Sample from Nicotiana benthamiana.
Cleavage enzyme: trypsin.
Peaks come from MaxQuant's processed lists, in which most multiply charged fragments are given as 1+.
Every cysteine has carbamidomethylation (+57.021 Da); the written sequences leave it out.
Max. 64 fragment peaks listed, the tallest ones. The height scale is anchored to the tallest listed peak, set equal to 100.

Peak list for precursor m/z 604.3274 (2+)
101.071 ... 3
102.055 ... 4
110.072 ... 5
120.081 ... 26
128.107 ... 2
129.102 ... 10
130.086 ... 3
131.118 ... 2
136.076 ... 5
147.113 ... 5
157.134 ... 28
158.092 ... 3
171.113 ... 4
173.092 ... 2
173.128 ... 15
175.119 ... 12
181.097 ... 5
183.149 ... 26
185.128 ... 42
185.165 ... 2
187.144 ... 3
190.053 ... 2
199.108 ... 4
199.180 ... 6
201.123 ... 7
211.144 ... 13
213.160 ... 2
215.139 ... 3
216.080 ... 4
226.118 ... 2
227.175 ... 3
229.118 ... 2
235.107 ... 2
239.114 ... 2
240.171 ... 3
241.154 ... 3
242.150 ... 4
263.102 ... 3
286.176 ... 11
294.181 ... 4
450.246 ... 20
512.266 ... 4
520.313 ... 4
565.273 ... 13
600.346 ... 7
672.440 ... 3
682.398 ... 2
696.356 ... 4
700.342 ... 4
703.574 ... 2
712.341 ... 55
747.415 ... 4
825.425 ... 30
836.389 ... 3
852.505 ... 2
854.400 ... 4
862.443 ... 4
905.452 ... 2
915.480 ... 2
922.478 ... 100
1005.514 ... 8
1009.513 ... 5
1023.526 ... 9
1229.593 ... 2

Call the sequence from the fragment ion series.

The neutral mass of the precursor (m/z 604.3274, 2+) is 1206.640 Da.

The y-ion series, read from the C-terminus, with a start of 19.018 (water plus a proton):
y1 175.119: +156.101 = R
y3 450.246: +275.127 = a mass that would fit F + Q, or K + M(+15.99)
y4 565.273: +115.027 = D
y5 712.341: +147.068 = F
y6 825.425: +113.084 = L/I
y7 922.478: +97.053 = P
y8 1023.526: +101.048 = T
Delta mass, final y ion to intact peptide (MH+): 184.12 = a mass that would fit A + L/I

Here is the b series, read from the N-terminus and starting from a proton (1.007):
b2 185.128: +184.121 = a mass that would fit A + L/I
b3 286.176: +101.048 = T

That gives [gap 184.121]TPLFD[gap 275.127]R; these steps do not settle the rest. Each L may be isoleucine.

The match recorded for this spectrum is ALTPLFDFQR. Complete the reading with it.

AL accounts for the 184.121 gap (calc. 184.121).
FQ accounts for the 275.127 gap (calc. 275.127).
The whole peptide comes to 1206.640 Da, against 1206.640 measured.

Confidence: high
Matched peaks: {"y1": 175.119, "y3": 450.246, "y4": 565.273, "y5": 712.341, "y6": 825.425, "y7": 922.478, "y8": 1023.526, "y8++": 512.266, "b2": 185.128, "b3": 286.176, "y1-NH3": 158.092, "y7-NH3": 905.452, "y8-H2O": 1005.514, "a2": 157.134, "int(TP-CO)": 171.113, "int(TP-H2O)": 181.097, "int(PL-CO)": 183.149, "int(LT-CO)": 187.144, "int(TP)": 199.108, "int(PL)": 211.144, "int(LT)": 215.139, "int(FD-CO)": 235.107, "int(FD)": 263.102, "imm Q": 101.071, "imm F": 120.081}